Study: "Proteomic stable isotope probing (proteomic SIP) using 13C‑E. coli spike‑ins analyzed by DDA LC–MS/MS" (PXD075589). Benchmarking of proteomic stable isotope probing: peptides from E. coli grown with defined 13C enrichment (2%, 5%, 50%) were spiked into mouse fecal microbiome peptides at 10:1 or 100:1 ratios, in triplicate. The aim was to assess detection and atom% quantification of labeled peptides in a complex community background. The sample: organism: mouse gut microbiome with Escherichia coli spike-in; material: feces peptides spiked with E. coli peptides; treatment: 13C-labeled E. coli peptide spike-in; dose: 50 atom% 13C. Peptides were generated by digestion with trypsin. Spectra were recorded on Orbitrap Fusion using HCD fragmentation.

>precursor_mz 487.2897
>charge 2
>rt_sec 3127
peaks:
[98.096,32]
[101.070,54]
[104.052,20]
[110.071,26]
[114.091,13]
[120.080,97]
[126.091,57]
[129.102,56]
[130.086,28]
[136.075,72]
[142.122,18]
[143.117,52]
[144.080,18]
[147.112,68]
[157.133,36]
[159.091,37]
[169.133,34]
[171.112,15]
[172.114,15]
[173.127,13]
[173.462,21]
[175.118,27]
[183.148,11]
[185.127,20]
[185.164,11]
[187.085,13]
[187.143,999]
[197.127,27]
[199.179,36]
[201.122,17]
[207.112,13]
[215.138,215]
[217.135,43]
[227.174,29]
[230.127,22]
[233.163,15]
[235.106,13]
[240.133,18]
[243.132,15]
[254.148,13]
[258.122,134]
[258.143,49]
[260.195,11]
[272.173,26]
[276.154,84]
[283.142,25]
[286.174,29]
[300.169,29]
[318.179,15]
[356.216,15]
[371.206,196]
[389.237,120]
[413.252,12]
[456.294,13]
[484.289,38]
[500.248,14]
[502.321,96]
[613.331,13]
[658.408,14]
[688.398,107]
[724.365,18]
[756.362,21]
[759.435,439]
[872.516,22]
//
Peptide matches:
  TLAWLIEK: 50%
  TLAWILEK: 50%
Leucine and isoleucine cannot be told apart here.
Peak labels, taking the likeliest candidate: {"147.112": "y1+", "276.154": "y2+", "389.237": "y3+", "502.321": "y4+", "688.398": "y5+", "759.435": "y6+", "872.516": "y7+", "215.138": "b2+", "286.174": "b3+", "129.102": "y1-H2O+", "130.086": "y1-NH3+", "258.143": "y2-H2O+", "197.127": "b2-H2O+", "187.143": "a2+", "157.133": "int LA-CO", "185.127": "int LA", "199.179": "int LI-CO", "227.174": "int LI", "230.127": "int AW-CO", "243.132": "int IE", "258.122": "int AW", "272.173": "int WL-CO", "300.169": "int WL", "356.216": "int LIE", "371.206": "int LAW", "413.252": "int WLI", "484.289": "int LAWL", "159.091": "imm. W"}